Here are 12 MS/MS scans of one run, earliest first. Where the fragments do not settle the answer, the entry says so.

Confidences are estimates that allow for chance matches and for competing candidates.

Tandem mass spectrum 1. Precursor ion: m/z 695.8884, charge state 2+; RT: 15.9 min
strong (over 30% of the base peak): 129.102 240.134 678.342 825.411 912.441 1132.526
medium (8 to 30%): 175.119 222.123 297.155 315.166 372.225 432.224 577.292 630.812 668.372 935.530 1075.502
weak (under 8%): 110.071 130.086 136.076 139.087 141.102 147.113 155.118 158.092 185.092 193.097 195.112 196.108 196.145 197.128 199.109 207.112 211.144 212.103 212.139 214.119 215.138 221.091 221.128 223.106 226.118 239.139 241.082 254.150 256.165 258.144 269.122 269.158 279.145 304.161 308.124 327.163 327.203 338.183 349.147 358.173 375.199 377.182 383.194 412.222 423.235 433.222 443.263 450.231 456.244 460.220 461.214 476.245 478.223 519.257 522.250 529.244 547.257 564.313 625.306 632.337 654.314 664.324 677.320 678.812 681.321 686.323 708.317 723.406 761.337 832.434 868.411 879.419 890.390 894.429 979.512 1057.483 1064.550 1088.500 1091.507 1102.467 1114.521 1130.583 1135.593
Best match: (+26)-TKAEPAVPQAPQK (very low, 30%)
Peak annotations:
ion	m/z
y1	147.113
y3	372.225
y4	443.263
y6	668.372
y9	935.530
b2	256.165
b3	327.203
b4	456.244
b7	723.406
y1-H2O	129.102
y1-NH3	130.086
y2-NH3	258.144
b2-NH3	239.139
b6-NH3++	304.161

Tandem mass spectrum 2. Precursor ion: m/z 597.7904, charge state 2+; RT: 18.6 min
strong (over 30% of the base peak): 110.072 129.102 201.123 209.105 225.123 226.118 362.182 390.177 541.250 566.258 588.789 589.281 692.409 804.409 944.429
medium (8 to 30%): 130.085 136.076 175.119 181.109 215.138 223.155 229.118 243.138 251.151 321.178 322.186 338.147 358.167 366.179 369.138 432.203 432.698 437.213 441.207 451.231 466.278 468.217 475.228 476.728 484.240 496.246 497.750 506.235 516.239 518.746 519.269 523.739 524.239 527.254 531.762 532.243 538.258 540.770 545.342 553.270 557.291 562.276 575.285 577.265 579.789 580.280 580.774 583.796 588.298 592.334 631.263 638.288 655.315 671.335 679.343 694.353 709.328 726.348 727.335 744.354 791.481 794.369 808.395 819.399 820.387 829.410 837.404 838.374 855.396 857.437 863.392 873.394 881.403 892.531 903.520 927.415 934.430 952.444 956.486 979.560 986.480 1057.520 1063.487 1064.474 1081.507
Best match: unidentified

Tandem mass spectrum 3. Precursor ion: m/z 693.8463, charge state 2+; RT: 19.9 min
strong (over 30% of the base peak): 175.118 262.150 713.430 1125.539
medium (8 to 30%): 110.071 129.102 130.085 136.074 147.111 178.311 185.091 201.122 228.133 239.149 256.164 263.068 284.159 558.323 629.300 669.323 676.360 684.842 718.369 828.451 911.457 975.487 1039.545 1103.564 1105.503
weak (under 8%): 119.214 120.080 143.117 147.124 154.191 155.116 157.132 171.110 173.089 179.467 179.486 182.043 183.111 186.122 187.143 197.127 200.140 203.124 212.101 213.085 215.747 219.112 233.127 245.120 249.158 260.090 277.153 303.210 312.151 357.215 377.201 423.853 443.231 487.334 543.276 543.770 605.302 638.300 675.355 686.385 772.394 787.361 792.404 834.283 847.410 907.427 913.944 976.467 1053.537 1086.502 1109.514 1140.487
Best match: (+26)-VREEEIEVDSR (moderate, 65%)
Peak annotations:
ion	m/z
y1	175.118
y2	262.150
y6	718.369
y7	847.410
y8	976.467
y9	1105.503
b5	669.323
b7	911.457
b9	1125.539
y2-NH3	245.120
precursor-H2O++	684.842

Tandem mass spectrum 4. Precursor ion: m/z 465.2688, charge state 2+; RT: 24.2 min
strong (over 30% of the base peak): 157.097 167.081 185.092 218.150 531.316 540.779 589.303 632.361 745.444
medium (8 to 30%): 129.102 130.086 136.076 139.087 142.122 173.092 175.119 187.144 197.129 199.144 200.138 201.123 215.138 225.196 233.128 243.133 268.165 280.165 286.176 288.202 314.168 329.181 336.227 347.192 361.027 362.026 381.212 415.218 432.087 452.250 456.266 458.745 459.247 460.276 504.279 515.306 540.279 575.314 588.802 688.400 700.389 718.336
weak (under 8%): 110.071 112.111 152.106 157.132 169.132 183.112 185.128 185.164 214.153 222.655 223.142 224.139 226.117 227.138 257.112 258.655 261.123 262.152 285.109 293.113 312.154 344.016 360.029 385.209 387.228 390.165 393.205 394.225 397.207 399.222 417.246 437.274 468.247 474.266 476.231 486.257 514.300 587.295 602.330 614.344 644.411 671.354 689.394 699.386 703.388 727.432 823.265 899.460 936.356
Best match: (+26)-ASITALEAK (high, 90%)
Matched intensity: 55% | Bonds covered: 6 of 8
Peak annotations:
ion	m/z
y2	218.150
y3	347.192
y4	460.276
y5	531.316
y6	632.361
y7	745.444
b2	185.092
b4	399.222
y1-H2O	129.102
y1-NH3	130.086
y2-H2O	200.138
y2-NH3	201.123
y3-H2O	329.181
y6-H2O	614.344
y7-H2O	727.432
b2-H2O	167.081
b3-H2O	280.165
b4-H2O	381.212
b5-H2O	452.250
a2	157.097
precursor-H2O++	456.266
int(AL-CO)	157.132
int(TA)	173.092
int(AL)	185.128
int(IT-CO)	187.144
int(IT-H2O)	197.129
int(IT)	215.138
int(LE)	243.133
int(ITA-H2O)	268.165
int(ITA)	286.176
int(ALE)	314.168
int(ALEA)	385.209
int(TALE)	415.218

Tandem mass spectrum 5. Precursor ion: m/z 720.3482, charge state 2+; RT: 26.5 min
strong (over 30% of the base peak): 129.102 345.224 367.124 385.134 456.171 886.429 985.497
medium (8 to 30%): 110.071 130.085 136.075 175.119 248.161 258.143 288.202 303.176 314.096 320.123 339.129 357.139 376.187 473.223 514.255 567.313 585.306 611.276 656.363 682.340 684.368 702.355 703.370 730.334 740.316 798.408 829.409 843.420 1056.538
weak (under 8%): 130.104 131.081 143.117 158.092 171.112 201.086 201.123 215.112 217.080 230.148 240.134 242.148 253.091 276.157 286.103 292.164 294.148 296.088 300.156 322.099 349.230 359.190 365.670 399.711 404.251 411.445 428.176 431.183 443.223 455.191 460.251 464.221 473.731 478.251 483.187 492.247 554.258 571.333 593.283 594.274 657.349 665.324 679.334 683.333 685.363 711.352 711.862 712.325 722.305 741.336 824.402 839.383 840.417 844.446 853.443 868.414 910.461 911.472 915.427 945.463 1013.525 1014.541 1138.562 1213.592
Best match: QD(-h2o)SAAVGFDYKEK (low, 50%) / QDS(-h2o)AAVGFDYKEK (very low, 35%)
Too few site-determining ions to place the modification firmly.
Peak annotations for the leading candidate:
ion	m/z
y2	276.157
y3	404.251
y4	567.313
y5	682.340
y6	829.409
y7	886.429
y8	985.497
y9	1056.538
b5	455.191
b6	554.258
b7	611.276
y1-H2O	129.102
y1-NH3	130.085
y2-H2O	258.143
y7-H2O	868.414
b3-NH3	296.088
b4-NH3	367.124
int(AAV)	242.148
int(GFD)	320.123
int(GFDY)	483.187
immonium Y	136.075
y1-H2O isotope	130.104

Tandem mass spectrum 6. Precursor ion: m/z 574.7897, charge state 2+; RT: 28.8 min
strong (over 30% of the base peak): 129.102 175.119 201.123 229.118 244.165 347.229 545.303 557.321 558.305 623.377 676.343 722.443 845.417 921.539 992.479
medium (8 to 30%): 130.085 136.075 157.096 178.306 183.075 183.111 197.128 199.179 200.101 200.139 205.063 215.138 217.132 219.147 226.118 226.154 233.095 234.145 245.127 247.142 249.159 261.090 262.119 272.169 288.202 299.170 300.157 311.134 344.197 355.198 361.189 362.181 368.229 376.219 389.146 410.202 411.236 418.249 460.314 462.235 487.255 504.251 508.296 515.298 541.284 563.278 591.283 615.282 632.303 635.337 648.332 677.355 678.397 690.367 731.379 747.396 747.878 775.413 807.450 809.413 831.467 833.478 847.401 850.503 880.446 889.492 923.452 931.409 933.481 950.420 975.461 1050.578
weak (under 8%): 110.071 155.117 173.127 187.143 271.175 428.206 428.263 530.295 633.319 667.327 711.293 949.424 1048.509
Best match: GVFNVQMEPK (high, 90%)
Matched intensity: 19% | Bonds covered: 6 of 9
Peak annotations:
ion	m/z
y2	244.165
y4	504.251
y5	632.303
y6	731.379
y7	845.417
y8	992.479
b2	157.096
y1-NH3	130.085
y2-H2O	226.154
y3-H2O	355.198
y5-NH3	615.282
y8-NH3	975.461
a2	129.102

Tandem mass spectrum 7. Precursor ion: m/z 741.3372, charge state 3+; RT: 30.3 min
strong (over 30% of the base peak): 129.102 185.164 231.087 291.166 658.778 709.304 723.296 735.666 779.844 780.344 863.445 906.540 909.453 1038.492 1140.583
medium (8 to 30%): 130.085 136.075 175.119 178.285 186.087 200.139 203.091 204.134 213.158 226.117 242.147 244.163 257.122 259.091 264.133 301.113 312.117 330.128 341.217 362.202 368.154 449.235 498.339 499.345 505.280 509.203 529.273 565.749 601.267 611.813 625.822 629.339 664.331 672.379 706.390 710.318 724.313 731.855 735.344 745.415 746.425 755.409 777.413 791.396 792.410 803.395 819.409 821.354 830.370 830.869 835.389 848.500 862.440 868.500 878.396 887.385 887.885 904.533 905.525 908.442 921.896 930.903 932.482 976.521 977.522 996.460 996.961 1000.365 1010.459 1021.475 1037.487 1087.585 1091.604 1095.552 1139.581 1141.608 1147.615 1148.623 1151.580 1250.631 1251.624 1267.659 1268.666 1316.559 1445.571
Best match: unknown

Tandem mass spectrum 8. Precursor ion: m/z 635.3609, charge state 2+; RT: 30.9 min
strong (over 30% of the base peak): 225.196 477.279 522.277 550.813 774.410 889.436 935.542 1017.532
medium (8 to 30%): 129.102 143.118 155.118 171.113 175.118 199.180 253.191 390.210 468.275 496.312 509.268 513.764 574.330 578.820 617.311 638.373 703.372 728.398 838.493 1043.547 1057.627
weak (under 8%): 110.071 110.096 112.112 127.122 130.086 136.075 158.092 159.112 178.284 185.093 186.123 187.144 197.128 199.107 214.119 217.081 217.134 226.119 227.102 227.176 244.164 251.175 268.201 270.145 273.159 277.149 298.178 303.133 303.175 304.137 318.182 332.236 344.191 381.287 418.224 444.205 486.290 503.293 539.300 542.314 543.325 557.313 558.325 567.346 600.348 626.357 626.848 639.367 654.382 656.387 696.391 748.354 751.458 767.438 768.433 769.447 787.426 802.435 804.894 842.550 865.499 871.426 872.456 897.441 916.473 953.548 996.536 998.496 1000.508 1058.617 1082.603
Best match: (+26)-LLKDAEALSQR (very low, 35%)
Peak annotations:
ion	m/z
y1	175.118
y2	303.175
y3	390.210
y4	503.293
y5	574.330
y6	703.372
y7	774.410
y8	889.436
y9	1017.532
y9++	509.268
b2	253.191
b3	381.287
b4	496.312
b5	567.346
b6	696.391
y1-NH3	158.092
y8-H2O	871.426
y9-NH3	1000.508
b10-H2O++	539.300
a1	112.112
a2	225.196
precursor-H2O++	626.357
precursor-NH3++	626.848
int(KDAE)	444.205

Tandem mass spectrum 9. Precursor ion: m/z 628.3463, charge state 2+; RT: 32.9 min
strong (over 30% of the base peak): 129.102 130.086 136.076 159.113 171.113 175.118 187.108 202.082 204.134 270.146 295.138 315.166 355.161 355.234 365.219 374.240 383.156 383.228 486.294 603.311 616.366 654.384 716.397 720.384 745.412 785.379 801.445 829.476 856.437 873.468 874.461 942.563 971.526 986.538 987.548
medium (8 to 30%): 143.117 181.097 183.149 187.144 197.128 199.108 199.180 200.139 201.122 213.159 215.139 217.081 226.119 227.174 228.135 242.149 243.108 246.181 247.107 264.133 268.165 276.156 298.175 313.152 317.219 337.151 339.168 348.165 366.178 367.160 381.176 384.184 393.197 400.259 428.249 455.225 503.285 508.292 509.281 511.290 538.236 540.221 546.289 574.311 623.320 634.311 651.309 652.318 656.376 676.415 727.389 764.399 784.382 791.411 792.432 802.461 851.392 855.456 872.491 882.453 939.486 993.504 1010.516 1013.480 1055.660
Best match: (+26)-VQKEEELQVK (high, 85%)
Matched intensity: 18% | Bonds covered: 5 of 9
Peak annotations:
ion	m/z
y2	246.181
y3	374.240
y5	616.366
y6	745.412
y7	874.461
b4	511.290
b7	882.453
b8	1010.516
y1-H2O	129.102
y1-NH3	130.086
y6-H2O	727.389
y7-H2O	856.437
b3-NH3	365.219
b8-NH3	993.504
b9-H2O++	546.289

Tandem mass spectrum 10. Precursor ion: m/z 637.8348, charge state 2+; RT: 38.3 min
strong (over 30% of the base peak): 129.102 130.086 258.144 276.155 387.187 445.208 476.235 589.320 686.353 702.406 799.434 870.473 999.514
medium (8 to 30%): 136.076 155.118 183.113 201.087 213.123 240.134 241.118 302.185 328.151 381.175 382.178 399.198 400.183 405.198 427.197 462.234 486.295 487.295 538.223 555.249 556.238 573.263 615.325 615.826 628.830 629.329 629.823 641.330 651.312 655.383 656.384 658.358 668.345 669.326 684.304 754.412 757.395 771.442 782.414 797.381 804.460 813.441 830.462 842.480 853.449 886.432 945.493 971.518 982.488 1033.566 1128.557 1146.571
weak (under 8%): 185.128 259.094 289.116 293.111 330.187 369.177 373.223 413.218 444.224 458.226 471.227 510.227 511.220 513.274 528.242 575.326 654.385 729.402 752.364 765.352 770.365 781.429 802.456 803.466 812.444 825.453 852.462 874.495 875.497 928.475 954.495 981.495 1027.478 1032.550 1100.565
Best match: (+26)-TM(ox)AVLQIEAEK (low, 60%) / (+26)-TM(ox)AVQLIEAEK (very low, 30%)
The peaks leave doubt about the order of one residue pair.
Peak annotations for the leading candidate:
ion	m/z
y2	276.155
y4	476.235
y5	589.320
y7	830.462
b4	445.208
b6	686.353
b7	799.434
b8	928.475
b9	999.514
b10	1128.557
y1-H2O	129.102
y1-NH3	130.086
y2-H2O	258.144
y4-H2O	458.226
y7-H2O	812.444
y7-NH3	813.441
b4-H2O	427.197
b6-H2O	668.345
b6-NH3	669.326
b7-H2O	781.429
b7-NH3	782.414
b9-H2O	981.495
b9-NH3	982.488
a6	658.358
a7	771.442
a9	971.518
a10	1100.565
precursor-H2O++	628.830
precursor-NH3++	629.329
int(EA)	201.087

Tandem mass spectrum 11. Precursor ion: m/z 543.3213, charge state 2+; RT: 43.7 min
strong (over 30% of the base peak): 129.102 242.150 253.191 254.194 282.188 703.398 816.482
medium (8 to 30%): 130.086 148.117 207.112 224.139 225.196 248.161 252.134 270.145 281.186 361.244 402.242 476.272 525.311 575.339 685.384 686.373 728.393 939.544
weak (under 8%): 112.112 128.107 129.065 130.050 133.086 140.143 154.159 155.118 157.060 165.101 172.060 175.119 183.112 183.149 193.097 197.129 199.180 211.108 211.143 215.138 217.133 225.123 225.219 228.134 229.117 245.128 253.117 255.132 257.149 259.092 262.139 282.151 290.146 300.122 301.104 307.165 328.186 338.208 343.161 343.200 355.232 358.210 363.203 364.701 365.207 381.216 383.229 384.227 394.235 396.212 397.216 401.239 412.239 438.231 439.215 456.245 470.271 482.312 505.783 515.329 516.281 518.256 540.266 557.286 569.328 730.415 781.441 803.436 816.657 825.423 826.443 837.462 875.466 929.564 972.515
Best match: unidentified

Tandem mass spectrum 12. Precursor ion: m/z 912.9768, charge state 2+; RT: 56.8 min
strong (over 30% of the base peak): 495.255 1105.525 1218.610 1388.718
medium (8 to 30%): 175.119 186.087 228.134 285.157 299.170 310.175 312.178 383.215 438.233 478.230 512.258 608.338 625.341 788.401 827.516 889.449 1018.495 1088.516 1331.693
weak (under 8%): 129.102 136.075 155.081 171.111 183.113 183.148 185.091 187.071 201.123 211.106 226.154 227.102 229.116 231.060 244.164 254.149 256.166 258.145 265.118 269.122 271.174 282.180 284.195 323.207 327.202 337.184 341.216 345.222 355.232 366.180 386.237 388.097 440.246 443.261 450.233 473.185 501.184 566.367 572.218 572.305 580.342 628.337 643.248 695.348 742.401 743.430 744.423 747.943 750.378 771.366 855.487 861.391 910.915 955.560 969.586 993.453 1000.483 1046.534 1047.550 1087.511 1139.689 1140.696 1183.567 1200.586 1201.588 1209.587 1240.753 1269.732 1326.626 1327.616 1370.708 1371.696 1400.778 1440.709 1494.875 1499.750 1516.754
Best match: unassigned

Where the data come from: Peptides were produced with trypsin as the protease. Fragmentation was carried out by HCD, with Orbitrap Fusion Lumos as the instrument.